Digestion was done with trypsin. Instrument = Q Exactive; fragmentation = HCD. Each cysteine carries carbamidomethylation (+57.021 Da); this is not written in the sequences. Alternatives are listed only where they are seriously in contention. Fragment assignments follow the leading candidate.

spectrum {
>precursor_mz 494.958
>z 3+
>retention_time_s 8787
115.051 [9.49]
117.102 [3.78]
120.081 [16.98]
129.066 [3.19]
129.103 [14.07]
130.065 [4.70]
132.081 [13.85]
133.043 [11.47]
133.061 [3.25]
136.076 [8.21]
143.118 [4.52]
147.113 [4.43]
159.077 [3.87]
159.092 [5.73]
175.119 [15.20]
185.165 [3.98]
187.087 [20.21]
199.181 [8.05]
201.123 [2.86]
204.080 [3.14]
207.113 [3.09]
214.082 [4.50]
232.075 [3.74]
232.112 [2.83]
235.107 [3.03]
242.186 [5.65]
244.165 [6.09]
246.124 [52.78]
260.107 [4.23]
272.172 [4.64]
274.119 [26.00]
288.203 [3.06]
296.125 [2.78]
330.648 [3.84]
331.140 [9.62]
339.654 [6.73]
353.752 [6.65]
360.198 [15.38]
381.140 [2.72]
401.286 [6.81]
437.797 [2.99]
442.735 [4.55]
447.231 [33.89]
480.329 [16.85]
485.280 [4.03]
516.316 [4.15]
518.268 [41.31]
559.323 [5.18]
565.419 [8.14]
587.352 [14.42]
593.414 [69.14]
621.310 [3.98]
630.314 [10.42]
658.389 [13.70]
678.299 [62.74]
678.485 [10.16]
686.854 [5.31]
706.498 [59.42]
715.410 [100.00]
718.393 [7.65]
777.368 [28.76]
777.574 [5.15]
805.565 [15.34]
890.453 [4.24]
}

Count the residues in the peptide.
14 residues.

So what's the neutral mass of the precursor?
Computed: 1481.852 Da. Method: (m/z − 1.00728) × 3.

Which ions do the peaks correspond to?
y1 (175.12), y4 (360.20), y5 (447.23), y6 (518.27), y7 (678.30), y7(2+) (339.65), y8 (777.37), y9 (890.45), b4 (480.33), b5 (593.41), b6 (706.50), b6(2+) (353.75), b7 (805.57), y7-H2O(2+) (330.65), y7-NH3(2+) (331.14), b5-H2O(2+) (288.20), a5 (565.42), a7 (777.57), internal-GG (115.05), internal-GA (129.07), internal-AS (159.08), internal-CA-CO (204.08), internal-CA (232.08), internal-VC-CO (232.11), internal-VC (260.11), immonium C(cam) (133.04)

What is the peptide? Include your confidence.
RLPLLIVCASGGAR
Estimated probability: 0.99

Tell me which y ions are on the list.
y1, y4, y5, y6, y7, y8 and y9.

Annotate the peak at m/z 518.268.
Ion y6 is the peak at m/z 518.268: the last 6 residues (ASGGAR), charge 1+.